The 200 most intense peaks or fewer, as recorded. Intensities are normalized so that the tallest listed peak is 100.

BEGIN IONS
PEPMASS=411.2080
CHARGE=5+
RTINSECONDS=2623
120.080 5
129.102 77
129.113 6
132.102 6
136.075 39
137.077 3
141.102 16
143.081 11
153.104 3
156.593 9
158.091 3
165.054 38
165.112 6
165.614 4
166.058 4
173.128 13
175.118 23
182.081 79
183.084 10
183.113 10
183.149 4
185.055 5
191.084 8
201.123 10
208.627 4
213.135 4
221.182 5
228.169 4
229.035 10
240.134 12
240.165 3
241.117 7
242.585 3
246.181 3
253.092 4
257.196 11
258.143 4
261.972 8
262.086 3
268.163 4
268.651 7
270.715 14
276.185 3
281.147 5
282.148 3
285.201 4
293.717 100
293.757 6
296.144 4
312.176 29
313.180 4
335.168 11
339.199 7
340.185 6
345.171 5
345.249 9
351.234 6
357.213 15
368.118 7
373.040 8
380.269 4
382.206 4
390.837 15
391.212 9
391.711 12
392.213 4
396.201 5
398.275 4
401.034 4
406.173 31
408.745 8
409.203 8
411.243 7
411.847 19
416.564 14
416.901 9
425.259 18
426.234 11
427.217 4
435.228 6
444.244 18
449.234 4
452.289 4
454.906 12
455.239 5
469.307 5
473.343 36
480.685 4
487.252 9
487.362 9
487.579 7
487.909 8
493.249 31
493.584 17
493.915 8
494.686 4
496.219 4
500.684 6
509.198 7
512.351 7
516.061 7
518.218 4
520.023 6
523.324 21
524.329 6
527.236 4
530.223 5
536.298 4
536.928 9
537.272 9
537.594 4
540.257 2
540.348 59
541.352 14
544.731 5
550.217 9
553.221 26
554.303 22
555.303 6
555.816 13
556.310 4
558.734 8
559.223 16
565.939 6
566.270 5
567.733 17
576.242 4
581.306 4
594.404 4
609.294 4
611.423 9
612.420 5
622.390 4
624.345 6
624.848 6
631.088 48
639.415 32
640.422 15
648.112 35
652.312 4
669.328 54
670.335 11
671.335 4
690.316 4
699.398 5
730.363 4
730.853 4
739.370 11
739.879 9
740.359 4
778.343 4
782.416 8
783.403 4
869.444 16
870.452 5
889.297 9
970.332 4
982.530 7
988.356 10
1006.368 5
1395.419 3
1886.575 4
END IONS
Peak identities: 175.118 -> y1, 312.176 -> y2, 156.593 -> y2(2+), 425.259 -> y3, 213.135 -> y3(2+), 554.303 -> y4, 669.328 -> y5, 335.168 -> y5(2+), 782.416 -> y6, 391.711 -> y6(2+), 869.444 -> y7, 435.228 -> y7(2+), 982.530 -> y8, 555.816 -> y9(2+), 624.345 -> y10(2+), 416.564 -> y10(3+), 454.906 -> y11(3+), 739.370 -> y12(2+), 493.249 -> y12(3+), 536.928 -> y13(3+), 565.939 -> y14(3+), 258.143 -> b2, 357.213 -> b3, 444.244 -> b4, 690.316 -> b6, 158.091 -> y1-NH3, 536.298 -> y4-H2O, 537.272 -> y4-NH3, 268.651 -> y4-H2O(2+), 652.312 -> y5-NH3, 730.363 -> y12-H2O(2+), 730.853 -> y12-NH3(2+), 240.134 -> b2-H2O, 241.117 -> b2-NH3, 339.199 -> b3-H2O, 340.185 -> b3-NH3, 426.234 -> b4-H2O, 427.217 -> b4-NH3, 527.236 -> b9-NH3(2+), 368.118 -> DDH internal, 129.113 -> imm(R), 313.180 -> y2 iso1, 392.213 -> y6(2+) iso1, 416.901 -> y10(3+) iso1, 455.239 -> y11(3+) iso1, 493.584 -> y12(3+) iso1, 493.915 -> y12(3+) iso2, 555.303 -> y4 iso1, 556.310 -> y4 iso2, 566.270 -> y14(3+) iso1, 624.848 -> y10(2+) iso1, 670.335 -> y5 iso1, 671.335 -> y5 iso2, 870.452 -> y7 iso1
Plausible peptides:
* KEVSMDDHKLSLDELHR: 99%
Mods: none
Molecular formula: C86H142N26O30S
Cleavages seen: 15 of 16
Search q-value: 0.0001
Protein's organism: Homo sapiens

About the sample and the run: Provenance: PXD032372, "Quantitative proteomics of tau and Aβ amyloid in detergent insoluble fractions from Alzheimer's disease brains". Species sampled: Homo sapiens. Sample details: material: frontal cortex; clinical group: Alzheimer's disease. The protease used was Lys-N. Spectra from Orbitrap Eclipse, fragmentation method HCD.